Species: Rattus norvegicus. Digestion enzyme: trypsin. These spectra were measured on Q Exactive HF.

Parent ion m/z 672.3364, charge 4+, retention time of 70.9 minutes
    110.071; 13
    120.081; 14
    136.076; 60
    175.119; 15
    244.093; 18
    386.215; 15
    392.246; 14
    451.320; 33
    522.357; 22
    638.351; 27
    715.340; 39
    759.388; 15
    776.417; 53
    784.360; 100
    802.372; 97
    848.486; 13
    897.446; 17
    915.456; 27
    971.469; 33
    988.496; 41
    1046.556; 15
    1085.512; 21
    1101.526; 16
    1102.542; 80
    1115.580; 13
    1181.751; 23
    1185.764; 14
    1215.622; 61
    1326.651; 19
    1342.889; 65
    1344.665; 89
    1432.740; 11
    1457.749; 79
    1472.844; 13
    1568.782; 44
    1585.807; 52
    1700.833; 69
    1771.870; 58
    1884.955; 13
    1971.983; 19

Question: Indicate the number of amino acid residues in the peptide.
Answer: The peptide is 20 residues long.

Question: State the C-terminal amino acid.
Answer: Arginine, written R.

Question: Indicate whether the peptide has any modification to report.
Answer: Yes, the peptide is modified: a TMTpro tag on the N-terminus and carbamidomethylation on C2.

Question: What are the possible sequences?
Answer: (tmtpro)-SC(cam)YSLADQLELNPDFSRPNR - almost certain, 99%

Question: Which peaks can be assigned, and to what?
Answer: imm(F) at 120.081, imm(Y) at 136.076, y1 at 175.119, int(DQ) at 244.093, y3 at 386.215, b1 at 392.246, b3 at 715.340, y6-NH3 at 759.388, y6 at 776.417, b4-H2O at 784.360, b4 at 802.372, b5-H2O at 897.446, b5 at 915.456, y8-NH3 at 971.469, y8 at 988.496, y9-NH3 at 1085.512, b7 at 1101.526, y9 at 1102.542, y10 at 1215.622, y11-H2O at 1326.651, y11 at 1344.665, y12 at 1457.749, y13-NH3 at 1568.782, y13 at 1585.807, y14 at 1700.833, y15 at 1771.870, y16 at 1884.955, y17 at 1971.983

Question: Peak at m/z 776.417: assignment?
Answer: The peak at m/z 776.417 comes from y6, that is, the last 6 residues (FSRPNR), charge 1+.

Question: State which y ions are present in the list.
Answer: y1, y3, y6, y8, y9, y10, y11, y12, y13, y14, y15, y16 and y17.